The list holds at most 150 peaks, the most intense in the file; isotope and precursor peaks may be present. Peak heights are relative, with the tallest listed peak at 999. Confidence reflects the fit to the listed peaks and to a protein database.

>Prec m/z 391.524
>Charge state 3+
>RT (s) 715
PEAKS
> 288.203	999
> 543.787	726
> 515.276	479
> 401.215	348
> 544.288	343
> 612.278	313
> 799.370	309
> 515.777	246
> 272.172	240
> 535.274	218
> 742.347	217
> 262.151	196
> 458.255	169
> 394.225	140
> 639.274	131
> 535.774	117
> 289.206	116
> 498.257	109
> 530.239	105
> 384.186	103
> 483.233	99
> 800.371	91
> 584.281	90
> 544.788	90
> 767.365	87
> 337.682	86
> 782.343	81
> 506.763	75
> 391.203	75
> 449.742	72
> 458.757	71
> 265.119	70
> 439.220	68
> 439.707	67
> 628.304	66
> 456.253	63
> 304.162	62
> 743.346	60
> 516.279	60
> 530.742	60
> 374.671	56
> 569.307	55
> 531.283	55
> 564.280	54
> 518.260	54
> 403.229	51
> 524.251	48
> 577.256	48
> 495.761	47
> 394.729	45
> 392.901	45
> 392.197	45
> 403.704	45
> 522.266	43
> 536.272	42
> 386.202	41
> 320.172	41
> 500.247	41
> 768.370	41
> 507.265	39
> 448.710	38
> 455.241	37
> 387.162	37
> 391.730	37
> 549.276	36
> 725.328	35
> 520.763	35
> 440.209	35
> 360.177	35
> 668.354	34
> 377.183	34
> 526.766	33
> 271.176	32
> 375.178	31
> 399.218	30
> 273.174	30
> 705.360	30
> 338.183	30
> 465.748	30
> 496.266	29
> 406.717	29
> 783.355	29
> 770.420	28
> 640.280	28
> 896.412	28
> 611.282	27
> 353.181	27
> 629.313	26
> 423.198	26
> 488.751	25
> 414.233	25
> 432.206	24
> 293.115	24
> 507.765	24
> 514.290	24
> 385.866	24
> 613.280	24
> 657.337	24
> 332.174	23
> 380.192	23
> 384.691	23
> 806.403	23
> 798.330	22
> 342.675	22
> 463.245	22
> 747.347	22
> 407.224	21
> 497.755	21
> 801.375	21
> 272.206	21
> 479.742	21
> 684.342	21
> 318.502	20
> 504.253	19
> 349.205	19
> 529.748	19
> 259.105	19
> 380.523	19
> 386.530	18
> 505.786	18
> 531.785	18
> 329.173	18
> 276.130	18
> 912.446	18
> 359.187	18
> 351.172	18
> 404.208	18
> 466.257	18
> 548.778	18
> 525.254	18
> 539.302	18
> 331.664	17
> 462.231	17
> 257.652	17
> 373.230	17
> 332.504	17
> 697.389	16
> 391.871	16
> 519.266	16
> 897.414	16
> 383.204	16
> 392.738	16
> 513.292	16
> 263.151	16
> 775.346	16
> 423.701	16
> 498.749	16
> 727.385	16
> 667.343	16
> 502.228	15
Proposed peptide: IYEKDFN[+0.9840]SR
ID confidence: fairly high
Mods: deamidation on N7 | Monoisotopic mass: 1171.5510 Da | Intensity explained: 11% | Backbone bonds with an ion: 7 of 8 | From protein: PrkA protein (prkA, Q1D060) | Position in protein: 381-389 | Protein's organism: Myxococcus xanthus
Peak assignments:
  262.151 y2
  375.178 y6-H2O 2+
  377.183 y3
  384.186 y6 2+
  384.691 y6 2+ M+1
  439.707 y7-H2O 2+
  440.209 y7-H2O 2+ M+1
  448.710 y7 2+
  524.251 y4
  525.254 y4 M+1
  530.239 y8 2+
  530.742 y8 2+ M+1
  639.274 y5
  640.280 y5 M+1
  767.365 y6
  768.370 y6 M+1
  896.412 y7
  897.414 y7 M+1

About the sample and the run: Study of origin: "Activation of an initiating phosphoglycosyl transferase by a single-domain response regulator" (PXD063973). The biological source of the sample is Myxococcus xanthus DK 1622. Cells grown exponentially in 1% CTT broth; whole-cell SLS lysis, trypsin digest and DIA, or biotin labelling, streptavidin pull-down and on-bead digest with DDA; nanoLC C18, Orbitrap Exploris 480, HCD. Sample conditions: strain: DK1622 background; material: cells. For digestion, trypsin was used. MS2 spectra: HCD, acquired on Orbitrap Exploris 480.